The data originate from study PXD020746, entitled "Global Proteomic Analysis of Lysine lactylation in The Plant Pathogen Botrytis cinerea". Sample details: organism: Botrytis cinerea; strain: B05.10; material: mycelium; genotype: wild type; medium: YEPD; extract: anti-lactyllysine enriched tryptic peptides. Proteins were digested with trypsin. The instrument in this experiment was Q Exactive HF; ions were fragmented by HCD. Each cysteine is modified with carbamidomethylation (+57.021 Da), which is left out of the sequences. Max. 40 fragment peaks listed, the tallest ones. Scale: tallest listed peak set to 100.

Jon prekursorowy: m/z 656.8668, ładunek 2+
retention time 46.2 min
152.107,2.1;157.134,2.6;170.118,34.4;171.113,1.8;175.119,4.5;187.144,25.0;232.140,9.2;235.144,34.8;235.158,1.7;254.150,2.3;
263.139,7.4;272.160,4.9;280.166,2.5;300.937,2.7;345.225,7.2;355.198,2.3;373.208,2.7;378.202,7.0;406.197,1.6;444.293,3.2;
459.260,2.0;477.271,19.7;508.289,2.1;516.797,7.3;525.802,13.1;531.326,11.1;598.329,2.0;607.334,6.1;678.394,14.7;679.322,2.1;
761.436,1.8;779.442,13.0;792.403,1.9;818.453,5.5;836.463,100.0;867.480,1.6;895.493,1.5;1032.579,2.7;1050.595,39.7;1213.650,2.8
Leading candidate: VYK(+86.04)GTFSVLGR
Posterior probability: 90%
Mods: hydroxyisobutyrylation on K3 | Monoisotopic mass: 1311.7187 Da | Intensity explained: 79% | Bond coverage: 10 of 10 | Neutral mass: 1311.719 Da
Labelled peaks:
152.107,2.1 none;157.134,2.6 none;170.118,34.4 none;171.113,1.8 int. LG;175.119,4.5 y1;187.144,25.0 none;232.140,9.2 y2;235.144,34.8 a2;235.158,1.7 none;254.150,2.3 none;
263.139,7.4 b2;272.160,4.9 int. K(+86.04)G;280.166,2.5 none;300.937,2.7 none;345.225,7.2 y3;355.198,2.3 int. K(+86.04)GT-H2O;373.208,2.7 int. K(+86.04)GT;378.202,7.0 int. YK(+86.04);406.197,1.6 none;444.293,3.2 y4;
459.260,2.0 b3-H2O;477.271,19.7 b3;508.289,2.1 none;516.797,7.3 y9-H2O^2+;525.802,13.1 y9^2+;531.326,11.1 y5;598.329,2.0 y10-H2O^2+;607.334,6.1 y10^2+;678.394,14.7 y6;679.322,2.1 none;
761.436,1.8 y7-H2O;779.442,13.0 y7;792.403,1.9 none;818.453,5.5 y8-H2O;836.463,100.0 y8;867.480,1.6 none;895.493,1.5 none;1032.579,2.7 y9-H2O;1050.595,39.7 y9;1213.650,2.8 y10